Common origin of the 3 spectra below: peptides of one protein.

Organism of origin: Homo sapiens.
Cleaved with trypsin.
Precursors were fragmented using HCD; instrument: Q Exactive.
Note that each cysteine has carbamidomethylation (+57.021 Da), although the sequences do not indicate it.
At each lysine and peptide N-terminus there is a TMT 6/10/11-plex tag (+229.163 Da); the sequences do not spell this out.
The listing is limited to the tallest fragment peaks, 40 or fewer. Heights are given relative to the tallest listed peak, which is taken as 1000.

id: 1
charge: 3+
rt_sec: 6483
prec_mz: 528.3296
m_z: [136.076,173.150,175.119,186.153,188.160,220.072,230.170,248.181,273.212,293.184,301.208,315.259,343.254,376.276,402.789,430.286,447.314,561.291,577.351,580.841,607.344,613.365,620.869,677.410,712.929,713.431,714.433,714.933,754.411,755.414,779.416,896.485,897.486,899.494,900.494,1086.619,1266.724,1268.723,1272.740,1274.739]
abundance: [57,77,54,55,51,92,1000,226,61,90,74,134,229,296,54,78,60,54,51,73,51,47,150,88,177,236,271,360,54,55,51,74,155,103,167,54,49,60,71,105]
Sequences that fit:
1. LSYGEAKK - 0.95
Identified fragments: immonium Y at 136.076 | cleaved tag at 230.170 | a1 at 315.259 | b1 at 343.254 | y1 at 376.276 | y3++ at 402.789 | b2 at 430.286 | y6++ at 577.351 | y7++ at 620.869 | b5 at 779.416

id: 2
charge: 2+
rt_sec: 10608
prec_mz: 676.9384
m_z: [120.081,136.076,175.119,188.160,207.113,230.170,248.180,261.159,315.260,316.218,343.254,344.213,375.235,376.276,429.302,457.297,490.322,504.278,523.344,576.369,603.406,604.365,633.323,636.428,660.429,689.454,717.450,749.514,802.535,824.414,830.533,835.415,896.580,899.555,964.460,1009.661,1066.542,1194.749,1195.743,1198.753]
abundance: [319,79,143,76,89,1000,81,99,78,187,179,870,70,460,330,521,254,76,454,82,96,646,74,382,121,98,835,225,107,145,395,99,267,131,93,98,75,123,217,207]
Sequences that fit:
1. NIFLLFK - 0.99
Identified fragments: immonium F at 120.081 | cleaved tag at 230.170 | internal IF at 261.159 | a1 at 316.218 | b1 at 344.213 | y1 at 376.276 | a2 at 429.302 | b2 at 457.297 | y2 at 523.344 | a3 at 576.369 | b3 at 604.365 | y3 at 636.428 | a4 at 689.454 | b4 at 717.450 | y4 at 749.514 | a5 at 802.535 | b5 at 830.533 | y5 at 896.580 | y6 at 1009.661
Further peaks fit a co-eluting peptide: LFIGGLSFETTEESLR, charge 3, m/z 676.70; its peaks: y1 at 175.119 | y3 at 375.235 | b2 at 490.322 | y4 at 504.278 | b3 at 603.406 | y5 at 633.323 | b4 at 660.429 | y7 at 835.415 | y8 at 964.460

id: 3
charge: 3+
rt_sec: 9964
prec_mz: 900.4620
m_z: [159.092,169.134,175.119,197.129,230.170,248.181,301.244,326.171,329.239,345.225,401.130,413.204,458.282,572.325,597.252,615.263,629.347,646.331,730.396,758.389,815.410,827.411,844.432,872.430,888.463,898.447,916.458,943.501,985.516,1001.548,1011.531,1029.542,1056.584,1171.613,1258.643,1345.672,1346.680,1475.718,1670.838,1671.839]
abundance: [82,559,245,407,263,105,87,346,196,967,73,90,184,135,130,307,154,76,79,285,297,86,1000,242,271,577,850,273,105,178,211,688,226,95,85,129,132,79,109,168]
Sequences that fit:
1. VENGEGTIPVESSDIVPTWDGIR - 0.99
Identified fragments: immonium W at 159.092 | internal PV-CO at 169.134 | y1 at 175.119 | internal PV at 197.129 | cleaved tag at 230.170 | a1 at 301.244 | internal PVE at 326.171 | b1 at 329.239 | y3 at 345.225 | internal PVES at 413.204 | b2 at 458.282 | b3 at 572.325 | internal PVESSD at 615.263 | b4 at 629.347 | y5 at 646.331 | a5 at 730.396 | b5 at 758.389 | b6 at 815.410 | y7-NH3 at 827.411 | y7 at 844.432 | a7 at 888.463 | b7-H2O at 898.447 | b7 at 916.458 | y8 at 943.501 | a8 at 1001.548 | b8-H2O at 1011.531 | b8 at 1029.542 | y9 at 1056.584 | y10 at 1171.613 | y11 at 1258.643 | y12 at 1345.672 | y12 13C at 1346.680 | y15 at 1670.838 | y15 13C at 1671.839

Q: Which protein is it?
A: Double-stranded RNA-specific adenosine deaminase (ADAR, P55265).

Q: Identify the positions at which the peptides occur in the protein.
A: VENGEGTIPVESSDIVPTWDGIR (1004-1026), NIFLLFK (1160-1166), LSYGEAKK (1180-1187).

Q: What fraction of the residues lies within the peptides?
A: 3% of the protein: 38 of 1226 residues.